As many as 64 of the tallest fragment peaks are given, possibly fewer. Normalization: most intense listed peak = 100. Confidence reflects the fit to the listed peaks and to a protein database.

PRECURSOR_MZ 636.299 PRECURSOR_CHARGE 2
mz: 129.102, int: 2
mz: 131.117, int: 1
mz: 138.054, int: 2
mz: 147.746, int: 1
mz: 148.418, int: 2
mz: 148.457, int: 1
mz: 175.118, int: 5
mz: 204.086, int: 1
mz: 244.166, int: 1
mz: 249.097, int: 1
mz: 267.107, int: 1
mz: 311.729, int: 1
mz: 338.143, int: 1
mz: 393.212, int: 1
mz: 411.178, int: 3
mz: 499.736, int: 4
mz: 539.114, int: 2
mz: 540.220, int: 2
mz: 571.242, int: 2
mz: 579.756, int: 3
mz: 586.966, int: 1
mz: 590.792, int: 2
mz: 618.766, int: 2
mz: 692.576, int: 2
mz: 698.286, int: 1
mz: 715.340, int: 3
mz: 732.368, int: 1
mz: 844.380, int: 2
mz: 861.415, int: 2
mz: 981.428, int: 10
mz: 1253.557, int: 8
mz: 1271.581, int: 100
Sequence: LC(cam)HEASENRR, secure
PTMs: carbamidomethylation on C2; Molecular formula: C49H82N20O18S; Calculated mass: 1270.5837 Da; Explained intensity: 74%; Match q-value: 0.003; Residues the ladder does not order: A5-S6, E7-R9
Labelled peaks: {"1271.58": "precursor", "175.12": "y1", "499.74": "y8^2", "715.34": "y6-17", "579.76": "y9^2", "411.18": "b3", "844.38": "y7-17", "571.24": "y9-17^2", "540.22": "b4", "861.42": "y7", "732.37": "y6", "698.29": "b6"}

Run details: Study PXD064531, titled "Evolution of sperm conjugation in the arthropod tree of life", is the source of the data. Recorded for this sample: organism: Cuerna striata; material: spermatostyles (pooled from several males); extract: SDS-PAGE gel slice, in-gel tryptic digest; fraction: gel slice 3. Proteins were digested with trypsin. The instrument was Orbitrap Fusion Lumos.